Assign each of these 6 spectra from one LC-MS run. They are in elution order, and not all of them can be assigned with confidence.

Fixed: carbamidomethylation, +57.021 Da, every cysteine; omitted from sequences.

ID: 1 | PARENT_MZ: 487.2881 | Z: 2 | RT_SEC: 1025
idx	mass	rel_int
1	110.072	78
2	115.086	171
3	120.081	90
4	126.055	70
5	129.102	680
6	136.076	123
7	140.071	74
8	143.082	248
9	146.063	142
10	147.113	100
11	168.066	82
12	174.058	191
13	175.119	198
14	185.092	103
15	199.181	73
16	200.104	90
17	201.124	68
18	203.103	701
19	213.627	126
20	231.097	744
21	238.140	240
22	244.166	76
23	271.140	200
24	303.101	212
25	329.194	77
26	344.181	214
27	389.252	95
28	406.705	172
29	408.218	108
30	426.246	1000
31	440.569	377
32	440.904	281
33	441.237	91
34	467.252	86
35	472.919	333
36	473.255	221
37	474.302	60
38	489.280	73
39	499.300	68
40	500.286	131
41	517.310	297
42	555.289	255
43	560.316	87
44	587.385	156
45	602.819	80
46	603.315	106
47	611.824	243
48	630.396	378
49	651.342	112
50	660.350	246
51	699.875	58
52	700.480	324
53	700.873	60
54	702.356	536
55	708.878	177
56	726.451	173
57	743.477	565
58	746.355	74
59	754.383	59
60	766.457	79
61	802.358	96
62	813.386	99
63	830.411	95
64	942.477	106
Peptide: TELIQK[Carbamyl]AK - 0.90
Monoisotopic mass: 972.5604 Da; Bonds covered: 5 of 7; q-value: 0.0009; Protein's organism: Homo sapiens
Ions assigned:
231.097	b2
203.103	a2
129.102	y1-H2O
743.477	y6
630.396	y5
517.310	y4
344.181	b3
726.451	y6-NH3
500.286	y4-NH3
147.113	y1
389.252	y3
201.124	y2-NH3
499.300	y4-H2O

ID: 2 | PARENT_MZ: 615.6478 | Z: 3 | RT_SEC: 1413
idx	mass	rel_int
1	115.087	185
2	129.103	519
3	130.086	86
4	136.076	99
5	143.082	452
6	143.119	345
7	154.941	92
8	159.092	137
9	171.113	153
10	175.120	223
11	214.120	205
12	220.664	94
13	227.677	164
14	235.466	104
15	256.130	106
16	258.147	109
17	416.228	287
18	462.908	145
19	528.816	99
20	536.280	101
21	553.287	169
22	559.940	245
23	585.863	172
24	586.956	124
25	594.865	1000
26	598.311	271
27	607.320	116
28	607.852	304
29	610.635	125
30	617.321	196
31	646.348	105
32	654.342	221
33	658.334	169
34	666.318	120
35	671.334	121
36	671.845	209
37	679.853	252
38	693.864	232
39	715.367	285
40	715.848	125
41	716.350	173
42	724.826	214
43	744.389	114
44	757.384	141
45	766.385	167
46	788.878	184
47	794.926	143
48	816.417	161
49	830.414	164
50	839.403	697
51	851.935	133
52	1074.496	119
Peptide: unidentified

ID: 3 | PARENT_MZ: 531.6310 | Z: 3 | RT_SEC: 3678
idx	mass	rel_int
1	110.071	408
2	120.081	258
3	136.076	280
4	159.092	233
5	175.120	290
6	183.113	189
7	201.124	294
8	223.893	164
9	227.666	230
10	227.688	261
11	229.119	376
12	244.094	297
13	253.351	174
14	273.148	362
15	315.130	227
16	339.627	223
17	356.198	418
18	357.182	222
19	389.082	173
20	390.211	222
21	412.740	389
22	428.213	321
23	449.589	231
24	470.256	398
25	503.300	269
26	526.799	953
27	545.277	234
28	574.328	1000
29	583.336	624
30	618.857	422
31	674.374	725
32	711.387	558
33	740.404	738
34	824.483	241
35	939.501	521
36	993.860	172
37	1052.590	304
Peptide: LN[Deamidated]QALLDLHALGSAR - 0.99
Monoisotopic mass: 1591.8682 Da; Bonds covered: 13 of 14; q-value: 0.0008; Protein's organism: Homo sapiens
Ions assigned:
574.328	y6
526.799	y10²⁺
740.404	y14²⁺
674.374	b13²⁺
583.336	y11²⁺
711.387	y7
939.501	y9
618.857	y12²⁺
356.198	y7²⁺
110.071	imm(H)
470.256	y9²⁺
412.740	y8²⁺
229.119	b2
428.213	b4
1052.590	y10
244.094	int(N[Deamidated]Q)
201.124	a2
175.120	y1
503.300	y5
824.483	y8
315.130	int(N[Deamidated]QA)
357.182	b3
390.211	y4

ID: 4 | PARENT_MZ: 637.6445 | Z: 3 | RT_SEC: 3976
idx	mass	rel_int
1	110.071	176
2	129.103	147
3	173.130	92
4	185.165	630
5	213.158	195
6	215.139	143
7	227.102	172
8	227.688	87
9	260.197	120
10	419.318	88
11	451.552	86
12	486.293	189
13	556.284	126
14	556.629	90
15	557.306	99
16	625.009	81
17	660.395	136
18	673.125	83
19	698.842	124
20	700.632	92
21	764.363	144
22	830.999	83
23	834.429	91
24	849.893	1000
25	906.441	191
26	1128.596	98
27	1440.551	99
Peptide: VIGNMGQTMEQLTPELK + a sodium ion in place of a proton (+21.982 Da) (site open) - 0.40
Ions assigned:
849.893	y15²⁺
185.165	a2
213.158	b2
906.441	y16²⁺
486.293	y4
227.102	int(PE)
129.103	y1-H2O
764.363	y13²⁺
215.139	int(LT)
698.842	y12²⁺
260.197	y2

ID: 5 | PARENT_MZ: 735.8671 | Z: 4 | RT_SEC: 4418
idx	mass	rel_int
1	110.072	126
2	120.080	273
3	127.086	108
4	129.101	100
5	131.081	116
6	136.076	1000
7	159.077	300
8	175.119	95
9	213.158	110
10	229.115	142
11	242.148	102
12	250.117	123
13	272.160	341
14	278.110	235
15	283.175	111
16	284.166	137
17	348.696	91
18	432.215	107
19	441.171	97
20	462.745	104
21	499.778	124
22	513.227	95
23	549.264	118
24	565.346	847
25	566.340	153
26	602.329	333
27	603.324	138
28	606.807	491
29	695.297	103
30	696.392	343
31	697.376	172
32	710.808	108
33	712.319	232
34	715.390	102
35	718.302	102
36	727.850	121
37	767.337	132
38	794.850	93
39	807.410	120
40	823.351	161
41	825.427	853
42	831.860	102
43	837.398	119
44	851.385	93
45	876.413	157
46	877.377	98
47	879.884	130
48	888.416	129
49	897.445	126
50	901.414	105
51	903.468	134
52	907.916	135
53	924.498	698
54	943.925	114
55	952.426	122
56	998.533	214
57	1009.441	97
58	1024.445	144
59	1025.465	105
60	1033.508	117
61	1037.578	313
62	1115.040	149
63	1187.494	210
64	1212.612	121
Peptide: TGLYNYYDDEKEK[Carbamyl]LQIVEMPLAHK - 0.25; or TGLYNYYDDEK[Carbamyl]EKLQIVEMPLAHK - 0.10
Too few site-determining ions to place the modification firmly.
Ions assigned under the best match:
136.076	imm(Y)
825.427	y7
565.346	y5
924.498	y8
696.392	y6
272.160	b3
1037.578	y9
159.077	b2
278.110	int(YN)
712.319	b6
823.351	b13-NH3²⁺
229.115	int(VE)
879.884	b14-NH3²⁺
888.416	b14²⁺
110.072	imm(H)
250.117	int(YN-CO)
952.426	b15²⁺
807.410	y7-H2O
549.264	b5
131.081	a2
943.925	b15-NH3²⁺
283.175	y5²⁺
213.158	int(IV)
462.745	y8²⁺
695.297	b6-NH3
831.860	b13²⁺
242.148	int(LQ)
129.101	y1-H2O
348.696	y6²⁺

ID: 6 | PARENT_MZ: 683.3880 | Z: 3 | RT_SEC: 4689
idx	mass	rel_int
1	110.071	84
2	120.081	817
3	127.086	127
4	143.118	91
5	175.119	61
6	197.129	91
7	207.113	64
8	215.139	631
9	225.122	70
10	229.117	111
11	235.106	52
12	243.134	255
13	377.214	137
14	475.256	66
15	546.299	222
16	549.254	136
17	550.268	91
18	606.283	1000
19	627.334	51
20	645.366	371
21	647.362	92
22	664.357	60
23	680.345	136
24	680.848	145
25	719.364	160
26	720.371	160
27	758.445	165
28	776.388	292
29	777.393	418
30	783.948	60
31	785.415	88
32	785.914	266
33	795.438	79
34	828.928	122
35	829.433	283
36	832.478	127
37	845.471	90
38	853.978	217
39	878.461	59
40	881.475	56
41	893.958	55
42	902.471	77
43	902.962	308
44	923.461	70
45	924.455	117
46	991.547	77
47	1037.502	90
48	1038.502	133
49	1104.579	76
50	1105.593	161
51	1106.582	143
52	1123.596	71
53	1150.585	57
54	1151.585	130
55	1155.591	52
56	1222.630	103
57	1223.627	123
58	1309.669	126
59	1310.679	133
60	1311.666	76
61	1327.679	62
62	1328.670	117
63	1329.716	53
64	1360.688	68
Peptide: IDIPPGAVLENK[Carbamyl]IVSGNLR - 0.40
Ions assigned:
645.366	y6
546.299	y5
853.978	y16²⁺
758.445	y7
229.117	b2
845.471	y16-NH3²⁺
795.438	b15²⁺
175.119	y1
664.357	b7
1155.591	y10-NH3

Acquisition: The sample was taken from Homo sapiens. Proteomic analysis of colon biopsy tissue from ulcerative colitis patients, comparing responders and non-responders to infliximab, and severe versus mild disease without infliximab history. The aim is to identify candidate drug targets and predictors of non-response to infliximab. Enzyme: trypsin. Setup: Orbitrap Exploris 480, HCD.